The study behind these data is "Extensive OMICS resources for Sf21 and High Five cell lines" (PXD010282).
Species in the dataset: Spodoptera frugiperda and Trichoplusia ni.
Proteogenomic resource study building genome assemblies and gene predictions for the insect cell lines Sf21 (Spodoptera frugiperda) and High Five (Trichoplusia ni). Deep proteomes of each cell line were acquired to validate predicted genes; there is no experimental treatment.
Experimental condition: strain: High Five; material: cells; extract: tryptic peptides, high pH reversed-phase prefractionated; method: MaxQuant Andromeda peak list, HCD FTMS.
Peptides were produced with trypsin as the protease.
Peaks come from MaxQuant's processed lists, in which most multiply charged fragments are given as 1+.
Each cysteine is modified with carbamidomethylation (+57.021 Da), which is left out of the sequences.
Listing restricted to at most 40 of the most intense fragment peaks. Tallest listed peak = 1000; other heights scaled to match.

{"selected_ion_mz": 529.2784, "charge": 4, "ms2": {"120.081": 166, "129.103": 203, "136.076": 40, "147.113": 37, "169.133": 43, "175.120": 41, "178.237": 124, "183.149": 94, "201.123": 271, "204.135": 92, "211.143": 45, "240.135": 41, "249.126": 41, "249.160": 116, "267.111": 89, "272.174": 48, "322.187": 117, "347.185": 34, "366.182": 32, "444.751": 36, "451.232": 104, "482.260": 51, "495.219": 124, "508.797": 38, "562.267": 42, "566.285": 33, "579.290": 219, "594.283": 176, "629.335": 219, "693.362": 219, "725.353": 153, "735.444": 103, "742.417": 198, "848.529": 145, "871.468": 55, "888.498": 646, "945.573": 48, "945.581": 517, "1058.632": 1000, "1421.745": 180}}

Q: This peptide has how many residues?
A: 17 residues in total.

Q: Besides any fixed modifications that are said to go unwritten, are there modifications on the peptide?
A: The answer is no.

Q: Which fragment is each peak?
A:
m/z 175.120: y1
m/z 322.187: y2
m/z 451.232: y3
m/z 579.290: y4
m/z 888.498: y7
m/z 444.751: y7(2+)
m/z 508.797: y8(2+)
m/z 1421.745: y11
m/z 629.335: y15(3+)
m/z 495.219: b4
m/z 594.283: b5
m/z 693.362: b6
m/z 347.185: b6(2+)
m/z 562.267: y4-17
m/z 871.468: y7-17
m/z 201.123: a2
m/z 267.111: int. EH
m/z 120.081: imm(F)

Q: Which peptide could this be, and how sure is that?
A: DIEHVVFEEKPVIQEFR
Posterior probability: 99%

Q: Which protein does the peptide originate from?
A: Uncharacterized protein LOC113494126 isoform X1 (LOC113494126, A0A7E5VIJ3, Trichoplusia ni), residues 3459 to 3475.

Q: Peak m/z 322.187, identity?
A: Ion: y2. m/z: 322.187. Corresponds to the last 2 residues (FR), charge 1+.